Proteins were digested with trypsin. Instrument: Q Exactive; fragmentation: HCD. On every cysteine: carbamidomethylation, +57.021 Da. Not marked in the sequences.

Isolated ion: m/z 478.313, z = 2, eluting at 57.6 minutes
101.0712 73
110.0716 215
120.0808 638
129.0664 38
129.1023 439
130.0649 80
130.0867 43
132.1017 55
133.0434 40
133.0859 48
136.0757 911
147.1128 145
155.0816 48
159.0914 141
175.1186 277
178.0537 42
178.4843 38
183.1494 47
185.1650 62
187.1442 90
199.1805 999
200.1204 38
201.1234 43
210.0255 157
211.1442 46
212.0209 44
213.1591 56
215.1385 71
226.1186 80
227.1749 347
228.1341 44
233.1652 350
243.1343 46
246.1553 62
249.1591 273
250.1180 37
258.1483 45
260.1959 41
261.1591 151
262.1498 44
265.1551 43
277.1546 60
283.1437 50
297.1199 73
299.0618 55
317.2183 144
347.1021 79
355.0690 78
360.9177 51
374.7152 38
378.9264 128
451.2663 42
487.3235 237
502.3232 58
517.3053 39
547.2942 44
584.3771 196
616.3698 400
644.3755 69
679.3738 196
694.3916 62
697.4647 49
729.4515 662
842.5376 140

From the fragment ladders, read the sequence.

Precursor neutral mass is 954.611 Da (m/z 478.313, charge state 2+).

Reading the y ions from the C-terminus, with water plus a proton (19.018) as the start:
y1 147.1128: +128.0950 = K
y2 260.1959: +113.0831 = L/I
y3 317.2183: +57.0224 = G
y5 487.3235: +170.1052 = a gap consistent with A + V, or G + L/I
y6 616.3698: +129.0463 = E
y7 729.4515: +113.0817 = L/I
y8 842.5376: +113.0861 = L/I
Gap between the last y ion and the whole peptide (MH+): 113.08 = L/I

Sequence with mass gaps: LLLE(170.1052 Da)GLK. I and L are not distinguished.

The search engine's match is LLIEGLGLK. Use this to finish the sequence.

GL accounts for the 170.1052 gap (calc. 170.106).
Calculated mass 954.611 Da; observed 954.611 Da.

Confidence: secure, 99%
Interpreted peaks:
129.1023: y1-H2O
130.0867: y1-NH3
147.1128: y1
199.1805: a2
227.1749: b2
228.1341: internal GLG
260.1959: y2
317.2183: y3
487.3235: y5
616.3698: y6
729.4515: y7
842.5376: y8